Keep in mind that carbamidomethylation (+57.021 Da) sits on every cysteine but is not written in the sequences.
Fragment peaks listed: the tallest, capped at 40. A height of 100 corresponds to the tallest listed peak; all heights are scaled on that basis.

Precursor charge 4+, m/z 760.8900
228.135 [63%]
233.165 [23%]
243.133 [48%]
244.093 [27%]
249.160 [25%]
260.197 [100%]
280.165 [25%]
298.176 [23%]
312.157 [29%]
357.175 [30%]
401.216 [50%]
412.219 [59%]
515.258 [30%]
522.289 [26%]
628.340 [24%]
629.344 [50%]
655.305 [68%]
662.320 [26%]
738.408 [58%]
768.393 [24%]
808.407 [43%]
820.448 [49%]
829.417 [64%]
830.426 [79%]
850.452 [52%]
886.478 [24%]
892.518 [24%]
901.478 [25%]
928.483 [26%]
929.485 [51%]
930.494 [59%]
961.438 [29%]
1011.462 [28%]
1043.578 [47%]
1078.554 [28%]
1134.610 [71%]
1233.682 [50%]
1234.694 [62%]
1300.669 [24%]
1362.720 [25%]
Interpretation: NIPTVNENLENYYLEVNQLEKFDIK isolated at M+1
Confidence in the match: 85%
Alternatives: n/a
Modifications: none
Chemical formula: C137H211N33O45
Theoretical neutral mass: 3038.5237 Da
Share of listed intensity explained: 42%
Backbone bonds with an ion: 10 of 24
Protein: Lumican (LUM, P51884)
Residues: 268-292
Species: Homo sapiens
Observed mass: 3039.531 Da (M+1 peak)
Fragment ions: 228.135 b2, 260.197 y2, 298.176 y7 3+, 357.175 int ENL, 412.219 int PTVN, 522.289 y4, 655.305 int PTVNEN, 738.408 y12 2+, 768.393 b7, 892.518 y7, 901.478 y14 2+, 1134.610 y9, 1233.682 y10, 1234.694 y10 isotope, 1362.720 y11

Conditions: Taxon: Homo sapiens. Sample conditions: material: colon mucosa biopsy (sigmoid); clinical group: ulcerative colitis (non-inflamed tissue); method: nanoLC C18, Q Exactive Plus, positive DDA, label-free. Protease used: trypsin. Ion dissociation was performed by HCD.